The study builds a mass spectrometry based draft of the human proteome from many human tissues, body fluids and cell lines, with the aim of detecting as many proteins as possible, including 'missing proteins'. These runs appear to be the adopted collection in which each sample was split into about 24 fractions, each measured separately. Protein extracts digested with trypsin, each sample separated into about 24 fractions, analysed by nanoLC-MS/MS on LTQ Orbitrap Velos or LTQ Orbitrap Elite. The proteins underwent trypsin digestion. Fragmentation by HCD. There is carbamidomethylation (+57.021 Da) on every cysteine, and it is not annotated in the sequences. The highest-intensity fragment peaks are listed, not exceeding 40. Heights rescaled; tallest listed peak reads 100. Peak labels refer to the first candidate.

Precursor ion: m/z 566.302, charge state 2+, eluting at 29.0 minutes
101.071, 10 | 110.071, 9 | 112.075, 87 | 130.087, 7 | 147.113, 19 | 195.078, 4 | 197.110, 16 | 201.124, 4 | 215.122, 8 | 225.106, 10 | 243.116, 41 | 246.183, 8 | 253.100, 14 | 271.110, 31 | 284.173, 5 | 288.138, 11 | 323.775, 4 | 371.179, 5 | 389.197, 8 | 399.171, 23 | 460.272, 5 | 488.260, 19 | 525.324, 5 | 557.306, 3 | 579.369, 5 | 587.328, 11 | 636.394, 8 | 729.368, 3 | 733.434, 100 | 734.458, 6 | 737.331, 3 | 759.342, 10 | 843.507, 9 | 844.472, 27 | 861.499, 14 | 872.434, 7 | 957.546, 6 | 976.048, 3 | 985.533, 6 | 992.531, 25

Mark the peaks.
y1 at 147.113 | y2 at 246.183 | y5 at 579.369 | y6 at 636.394 | y7 at 733.434 | y8 at 861.499 | y9 at 992.531 | b2 at 271.110 | b3 at 399.171 | y1-NH3 at 130.087 | y8-NH3 at 844.472 | y9-NH3^2 at 488.260 | b2-H2O at 253.100 | a1 at 112.075 | a2 at 243.116 | a3 at 371.179 | precursor-H2O^2 at 557.306 | int(PGPH) at 389.197 | int(PGPHVV) at 587.328 | Imm-Q at 101.071 | Imm-H at 110.071

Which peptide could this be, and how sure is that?
[+42.0106]-PMQPGPHVVK
Chance of being right: 99%

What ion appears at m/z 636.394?
That peak, m/z 636.394, is y6: the last 6 residues (GPHVVK), charge 1+.

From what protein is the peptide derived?
Filamin-B (FLNB, O75369), residues 420 to 429.

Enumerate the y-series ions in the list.
y1, y2, y5, y6, y7, y8 and y9.